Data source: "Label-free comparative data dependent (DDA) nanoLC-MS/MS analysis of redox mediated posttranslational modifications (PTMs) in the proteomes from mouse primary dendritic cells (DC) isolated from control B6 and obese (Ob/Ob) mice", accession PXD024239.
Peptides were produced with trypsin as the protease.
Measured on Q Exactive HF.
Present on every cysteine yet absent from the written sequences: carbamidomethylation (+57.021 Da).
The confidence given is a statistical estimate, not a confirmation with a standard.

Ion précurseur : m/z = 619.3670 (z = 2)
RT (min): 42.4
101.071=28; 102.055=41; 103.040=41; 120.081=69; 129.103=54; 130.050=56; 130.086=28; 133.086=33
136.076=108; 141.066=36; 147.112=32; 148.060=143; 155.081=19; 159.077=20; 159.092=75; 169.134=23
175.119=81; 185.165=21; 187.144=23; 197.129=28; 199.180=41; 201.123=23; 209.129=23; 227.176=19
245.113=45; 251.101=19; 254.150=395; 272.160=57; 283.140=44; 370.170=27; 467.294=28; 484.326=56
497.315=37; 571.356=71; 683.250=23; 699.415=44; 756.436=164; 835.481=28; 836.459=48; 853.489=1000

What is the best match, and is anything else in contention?
1. GTLLPGQSPVLR (confident, 99%)

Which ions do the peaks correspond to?
853.489 = y8, 254.150 = b3-H2O, 756.436 = y7, 175.119 = y1, 571.356 = y5, 272.160 = b3, 484.326 = y4, 836.459 = y8-NH3, 699.415 = y6, 283.140 = PGQ internal, 199.180 = LL-CO internal, 141.066 = b2-H2O, 101.071 = immonium Q, 467.294 = y4-NH3, 197.129 = PV internal, 835.481 = y8-H2O, 370.170 = PGQS internal, 169.134 = PV-CO internal, 159.077 = b2, 155.081 = PG internal, 227.176 = LL internal